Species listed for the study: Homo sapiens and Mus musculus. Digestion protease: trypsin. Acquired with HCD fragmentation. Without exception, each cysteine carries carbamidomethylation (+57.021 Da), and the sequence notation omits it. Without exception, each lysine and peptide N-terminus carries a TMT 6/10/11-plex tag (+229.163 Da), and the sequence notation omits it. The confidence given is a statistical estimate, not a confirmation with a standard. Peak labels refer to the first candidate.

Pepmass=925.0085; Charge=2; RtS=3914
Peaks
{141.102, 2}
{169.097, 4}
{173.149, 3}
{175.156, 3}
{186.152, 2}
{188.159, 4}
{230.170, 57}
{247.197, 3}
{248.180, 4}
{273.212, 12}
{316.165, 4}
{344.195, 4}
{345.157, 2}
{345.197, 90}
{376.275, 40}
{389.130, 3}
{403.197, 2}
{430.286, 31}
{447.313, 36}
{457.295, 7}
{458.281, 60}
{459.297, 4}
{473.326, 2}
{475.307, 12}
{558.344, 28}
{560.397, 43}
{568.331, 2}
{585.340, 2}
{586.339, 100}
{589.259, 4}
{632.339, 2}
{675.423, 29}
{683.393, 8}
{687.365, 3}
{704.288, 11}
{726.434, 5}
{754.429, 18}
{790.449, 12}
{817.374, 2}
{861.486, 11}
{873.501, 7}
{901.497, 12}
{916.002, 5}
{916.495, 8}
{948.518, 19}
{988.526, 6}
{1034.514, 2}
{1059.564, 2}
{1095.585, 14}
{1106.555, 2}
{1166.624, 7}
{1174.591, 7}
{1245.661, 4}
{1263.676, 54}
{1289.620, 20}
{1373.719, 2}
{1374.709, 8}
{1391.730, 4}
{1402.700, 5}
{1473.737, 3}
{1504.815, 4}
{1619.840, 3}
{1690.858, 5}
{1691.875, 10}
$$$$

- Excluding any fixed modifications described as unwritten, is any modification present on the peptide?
  Negative.

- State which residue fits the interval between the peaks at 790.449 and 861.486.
  Between the peaks lies a gap of 71.037, matching alanine (A), for which the residue mass is 71.037.

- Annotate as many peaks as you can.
  376.275: y1 +K
447.313: y2 +A
560.397: y3 +I
675.423: y4 +D
790.449: y5 +D
861.486: y6 +A
948.518: y7 +S
1095.585: y8 +F
1166.624: y9 +A
1263.676: y10 +P
632.339: y10 2+
1391.730: y11 +Q
1504.815: y12 +I
345.197: b1 +D
458.281: b2 +I
586.339: b3 +Q
683.393: b4 +P
754.429: b5 +A
901.497: b6 +F
988.526: b7 +S
1059.564: b8 +A
1174.591: b9 +D
1289.620: b10 +D
1402.700: b11 +I
1473.737: b12 +A
1245.661: y10-H2O
1373.719: y11-H2O
1374.709: y11-NH3
687.365: y11-H2O 2+
568.331: b3-H2O
430.286: a2
558.344: a3
726.434: a5
873.501: a6
916.002: parent-H2O 2+
916.495: parent-NH3 2+
141.102: int PA-CO
169.097: int PA
316.165: int PAF
389.130: int SADD
403.197: int PAFS
589.259: int PAFSAD
230.170: cleaved tag

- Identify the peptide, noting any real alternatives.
  DIQPAFSADDIAK, secure, 99%

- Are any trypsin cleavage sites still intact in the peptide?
  None present.

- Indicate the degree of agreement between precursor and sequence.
  The calculated m/z comes out at 925.0090, for an error of -0.6 ppm.